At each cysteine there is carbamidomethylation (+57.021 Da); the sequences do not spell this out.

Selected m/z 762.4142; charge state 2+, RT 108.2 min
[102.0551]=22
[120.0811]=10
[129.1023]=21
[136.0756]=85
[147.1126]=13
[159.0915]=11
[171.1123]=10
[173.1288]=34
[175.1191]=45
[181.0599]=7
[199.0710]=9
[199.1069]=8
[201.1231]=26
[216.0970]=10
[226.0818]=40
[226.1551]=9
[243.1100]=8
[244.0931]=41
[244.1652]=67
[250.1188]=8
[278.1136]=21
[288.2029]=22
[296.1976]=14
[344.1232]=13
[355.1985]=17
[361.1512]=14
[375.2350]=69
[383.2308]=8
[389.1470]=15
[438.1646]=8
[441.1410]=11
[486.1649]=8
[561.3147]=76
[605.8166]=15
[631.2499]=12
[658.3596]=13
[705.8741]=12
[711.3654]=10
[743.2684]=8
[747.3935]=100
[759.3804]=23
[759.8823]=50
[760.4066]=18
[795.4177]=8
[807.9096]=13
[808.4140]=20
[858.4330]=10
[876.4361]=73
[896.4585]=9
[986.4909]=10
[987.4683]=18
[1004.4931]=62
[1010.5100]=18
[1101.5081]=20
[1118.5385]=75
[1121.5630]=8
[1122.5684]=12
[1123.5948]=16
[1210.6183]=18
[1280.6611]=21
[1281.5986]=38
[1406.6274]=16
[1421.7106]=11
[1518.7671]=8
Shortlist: {"ISLSLNTHWVEPK": "almost certain, 99%"}
PTMs: none
Elemental formula: C70H110N18O20
Explained intensity: 24%
Backbone bonds with an ion: 10 of 12
Protein match: Lactase/phlorizin hydrolase (Lct, F8VPT3)
Location: 1123-1135
Taxon: Mus musculus
Marked peaks:
| m/z | ion |
|---|---|
| 102.06 | imm. E |
| 129.10 | y1-H2O+ |
| 147.11 | y1+ |
| 159.09 | imm. W |
| 173.13 | a2+ |
| 201.12 | b2+ |
| 226.16 | y2-H2O+ |
| 244.17 | y2+ |
| 296.20 | b3-H2O+ |
| 355.20 | y3-H2O+ |
| 383.23 | b4-H2O+ |
| 605.82 | y10++ |
| 658.36 | y5+ |
| 705.87 | y12++ |
| 795.42 | y6+ |
| 896.46 | y7+ |
| 1010.51 | y8+ |
| 1123.59 | y9+ |
| 1210.62 | y10+ |
| 1280.66 | b11+ |

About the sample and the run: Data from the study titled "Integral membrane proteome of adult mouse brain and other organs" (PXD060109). The sample originates from Mus musculus. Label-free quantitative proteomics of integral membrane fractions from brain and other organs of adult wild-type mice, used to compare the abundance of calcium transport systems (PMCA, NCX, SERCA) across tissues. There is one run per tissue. The sample: genotype: wild type; material: intestine; extract: integral membrane fraction (carbonate-extracted); time: adult. The sample was digested using trypsin.